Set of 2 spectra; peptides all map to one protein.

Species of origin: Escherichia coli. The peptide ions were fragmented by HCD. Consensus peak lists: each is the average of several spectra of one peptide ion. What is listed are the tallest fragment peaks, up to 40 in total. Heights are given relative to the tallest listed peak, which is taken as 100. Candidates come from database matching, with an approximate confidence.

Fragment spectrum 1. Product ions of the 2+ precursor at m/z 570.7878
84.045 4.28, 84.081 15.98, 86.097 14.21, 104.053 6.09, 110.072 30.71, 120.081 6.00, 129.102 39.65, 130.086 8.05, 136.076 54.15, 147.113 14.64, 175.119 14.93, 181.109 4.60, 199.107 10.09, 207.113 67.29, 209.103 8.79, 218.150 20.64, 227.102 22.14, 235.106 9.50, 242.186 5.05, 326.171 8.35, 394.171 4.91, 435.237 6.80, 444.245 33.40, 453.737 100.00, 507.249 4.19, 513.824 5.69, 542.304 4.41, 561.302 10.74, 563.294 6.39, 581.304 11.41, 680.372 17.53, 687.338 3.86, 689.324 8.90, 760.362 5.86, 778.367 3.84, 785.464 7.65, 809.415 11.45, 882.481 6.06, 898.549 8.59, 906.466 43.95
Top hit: AYPEVHPEAK
Certainty: 0.99
Fragment matches: 453.737 y8++, 207.113 a2+, 136.076 Imm-Y, 906.466 y8+, 129.102 y1-H2O+, 444.245 y4+, 110.072 Imm-H, 227.102 int(PE), 218.150 y2+, 680.372 y6+, 84.081 Imm-K-NH3, 147.113 y1+, 809.415 y7+, 581.304 y5+, 199.107 int(PE-CO), 235.106 b2+, 689.324 int(PEVHPE), 326.171 int(PEV), 130.086 y1-NH3+, 563.294 y5-H2O+, 84.045 Imm-E-H2O

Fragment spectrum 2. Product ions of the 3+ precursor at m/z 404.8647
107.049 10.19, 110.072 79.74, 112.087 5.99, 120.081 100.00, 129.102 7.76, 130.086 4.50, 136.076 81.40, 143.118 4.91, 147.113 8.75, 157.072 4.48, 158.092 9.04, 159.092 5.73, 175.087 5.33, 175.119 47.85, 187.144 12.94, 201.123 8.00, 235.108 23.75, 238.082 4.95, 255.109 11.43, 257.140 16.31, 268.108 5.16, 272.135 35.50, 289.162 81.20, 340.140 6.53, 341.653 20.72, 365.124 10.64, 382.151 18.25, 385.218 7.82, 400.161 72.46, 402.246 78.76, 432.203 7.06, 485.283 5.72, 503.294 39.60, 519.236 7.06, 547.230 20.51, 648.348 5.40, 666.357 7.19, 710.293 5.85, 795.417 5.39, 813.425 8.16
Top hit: DFHFYTLNR
Certainty: 0.99
Fragment matches: 120.081 Imm-F, 136.076 Imm-Y, 289.162 y2+, 110.072 Imm-H, 402.246 y3+, 400.161 b3+, 175.119 y1+, 503.294 y4+, 272.135 y2-NH3+, 235.108 a2+, 547.230 b4+, 382.151 b3-H2O+, 158.092 y1-NH3+, 813.425 y6+, 385.218 y3-NH3+, 666.357 y5+, 519.236 a4+, 432.203 int(FHF), 112.087 Imm-R-NH3, 710.293 b5+, 485.283 y4-H2O+, 648.348 y5-H2O+, 795.417 y6-H2O+

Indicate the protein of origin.
5,10-methylenetetrahydrofolate reductase (metF, P0AEZ1).

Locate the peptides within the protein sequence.
AYPEVHPEAK (151-160), DFHFYTLNR (271-279).

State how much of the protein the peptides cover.
Coverage: 19 of 296 residues, 6%.